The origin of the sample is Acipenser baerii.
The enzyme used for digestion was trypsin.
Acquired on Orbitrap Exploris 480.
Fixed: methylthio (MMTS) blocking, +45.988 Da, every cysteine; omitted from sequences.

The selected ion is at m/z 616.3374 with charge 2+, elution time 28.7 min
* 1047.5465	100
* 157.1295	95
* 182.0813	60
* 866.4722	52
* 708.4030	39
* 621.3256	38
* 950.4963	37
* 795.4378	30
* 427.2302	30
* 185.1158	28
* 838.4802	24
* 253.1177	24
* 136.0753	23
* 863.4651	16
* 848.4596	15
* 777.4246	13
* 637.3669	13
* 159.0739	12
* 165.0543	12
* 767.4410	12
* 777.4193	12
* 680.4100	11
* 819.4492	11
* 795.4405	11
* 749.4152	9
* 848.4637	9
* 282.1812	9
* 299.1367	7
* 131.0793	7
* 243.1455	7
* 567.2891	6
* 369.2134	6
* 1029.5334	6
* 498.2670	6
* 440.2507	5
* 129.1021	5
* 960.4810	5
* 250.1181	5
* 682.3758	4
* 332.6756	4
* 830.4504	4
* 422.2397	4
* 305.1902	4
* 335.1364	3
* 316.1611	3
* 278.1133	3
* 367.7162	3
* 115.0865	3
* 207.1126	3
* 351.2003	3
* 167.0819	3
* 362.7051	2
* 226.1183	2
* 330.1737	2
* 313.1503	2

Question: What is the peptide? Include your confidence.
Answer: AIPSNKPLASAY
Match probability: 99%
Runners-up: none in contention

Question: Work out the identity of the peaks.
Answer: immonium Y 136.08 | y1 182.08 | internal NK 243.15 | y2 253.12 | b3 282.18 | internal PSN 299.14 | b4-H2O 351.20 | b4 369.21 | internal PSNK 427.23 | internal PLASA 440.25 | y6 621.33 | internal PSNKPL 637.37 | a7 680.41 | b7 708.40 | y7 749.42 | y8 863.47 | y9 950.50 | y10-H2O 1029.53 | y10 1047.55

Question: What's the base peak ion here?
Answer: That's y10 at m/z 1047.5465, in other words the last 10 residues (PSNKPLASAY), charge 1+.